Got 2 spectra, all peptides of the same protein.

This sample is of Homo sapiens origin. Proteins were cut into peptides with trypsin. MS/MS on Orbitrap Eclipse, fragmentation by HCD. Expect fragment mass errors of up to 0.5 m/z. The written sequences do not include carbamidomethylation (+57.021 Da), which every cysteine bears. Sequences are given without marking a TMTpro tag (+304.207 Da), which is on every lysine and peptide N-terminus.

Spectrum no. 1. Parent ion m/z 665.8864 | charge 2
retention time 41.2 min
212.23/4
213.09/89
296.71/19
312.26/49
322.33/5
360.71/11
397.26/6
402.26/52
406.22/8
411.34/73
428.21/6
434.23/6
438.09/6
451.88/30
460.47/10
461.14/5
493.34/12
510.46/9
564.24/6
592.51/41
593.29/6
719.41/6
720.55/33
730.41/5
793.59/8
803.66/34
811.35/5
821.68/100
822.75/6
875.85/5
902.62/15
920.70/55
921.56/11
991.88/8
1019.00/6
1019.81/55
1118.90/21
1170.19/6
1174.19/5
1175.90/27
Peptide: TSVQTVVVGH
How sure: secure, 99%
Annotation:
213.09  y2
312.26  y3
406.22  b1
411.34  y4
493.34  b2
510.46  y5
592.51  b3
720.55  b4
793.59  a5
803.66  b5-H2O
821.68  b5
822.75  b5 iso1
902.62  b6-H2O
920.70  b6
921.56  b6 iso1
991.88  a7
1019.81  b7
1118.90  b8
1175.90  b9

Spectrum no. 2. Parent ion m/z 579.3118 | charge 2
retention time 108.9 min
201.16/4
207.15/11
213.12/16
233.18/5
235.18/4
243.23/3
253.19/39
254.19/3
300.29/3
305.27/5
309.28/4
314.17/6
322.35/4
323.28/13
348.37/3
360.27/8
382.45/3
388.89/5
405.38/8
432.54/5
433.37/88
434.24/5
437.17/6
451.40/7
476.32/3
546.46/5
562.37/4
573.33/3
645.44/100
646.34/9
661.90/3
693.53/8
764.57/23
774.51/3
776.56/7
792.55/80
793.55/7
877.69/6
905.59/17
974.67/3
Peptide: QPDFISF
How sure: probable, 90%
Annotation:
235.18  y2-H2O
253.19  y2
405.38  a1
433.37  b1
434.24  b1 iso1
645.44  b3
646.34  b3 iso1
764.57  a4
774.51  b4-H2O
792.55  b4
793.55  b4 iso1
905.59  b5
974.67  b6-H2O

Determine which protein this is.
Basement membrane-specific heparan sulfate proteoglycan core protein (HSPG2, P98160).